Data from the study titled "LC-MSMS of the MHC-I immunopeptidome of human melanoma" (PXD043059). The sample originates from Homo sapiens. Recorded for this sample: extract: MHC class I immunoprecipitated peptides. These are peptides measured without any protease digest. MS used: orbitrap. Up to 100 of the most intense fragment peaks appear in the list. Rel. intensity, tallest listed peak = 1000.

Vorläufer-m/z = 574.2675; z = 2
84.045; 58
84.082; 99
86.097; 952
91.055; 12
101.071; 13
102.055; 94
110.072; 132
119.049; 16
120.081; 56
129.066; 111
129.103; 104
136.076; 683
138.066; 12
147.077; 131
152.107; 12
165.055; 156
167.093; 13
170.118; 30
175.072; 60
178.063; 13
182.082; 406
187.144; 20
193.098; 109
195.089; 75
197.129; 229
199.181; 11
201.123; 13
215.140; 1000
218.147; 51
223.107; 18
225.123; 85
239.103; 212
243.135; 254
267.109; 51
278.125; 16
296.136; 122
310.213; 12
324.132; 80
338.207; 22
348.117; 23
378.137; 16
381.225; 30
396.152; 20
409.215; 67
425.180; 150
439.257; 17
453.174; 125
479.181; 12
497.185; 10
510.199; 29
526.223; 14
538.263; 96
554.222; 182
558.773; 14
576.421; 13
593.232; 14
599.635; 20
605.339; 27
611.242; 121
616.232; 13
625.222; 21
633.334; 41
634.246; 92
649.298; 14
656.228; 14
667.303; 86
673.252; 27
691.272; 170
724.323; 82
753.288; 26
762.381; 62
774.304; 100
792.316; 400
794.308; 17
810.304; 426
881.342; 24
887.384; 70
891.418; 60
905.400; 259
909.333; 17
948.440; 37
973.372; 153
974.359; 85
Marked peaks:
  182.082 y1 +Y
  239.103 y2 +G
  497.185 y4 +EE
  634.246 y5 +H
  691.272 y6 +G
  792.316 y7 +T
  905.400 y8 +I
  243.135 b2 +EI
  479.181 y4-18
  616.232 y5-18
  673.252 y6-18
  774.304 y7-18
  887.384 y8-18
  225.123 b2-18
  338.207 b3-18
  439.257 b4-18
  633.334 b6-18
  762.381 b7-18
  891.418 b8-18
  948.440 b9-18
  102.055 a1
  215.140 a2
  167.093 int. GH-28
  195.089 int. GH
  267.109 int. HE
  278.125 int. TGH-18
  296.136 int. TGH
  324.132 int. GHE
  396.152 int. HEE
  425.180 int. TGHE
  453.174 int. GHEE
  84.045 E-18 immonium
  86.097 L/I immonium
  110.072 H immonium
  136.076 Y immonium
Candidates:
#1 EIITGHEEGY - very strong
Modifications: none
Formula: C50H74N12O19
Mass error: +1.0 ppm
Source protein: Tyrosyl-DNA phosphodiesterase 2 (TDP2, O95551)
Position in protein: 169-178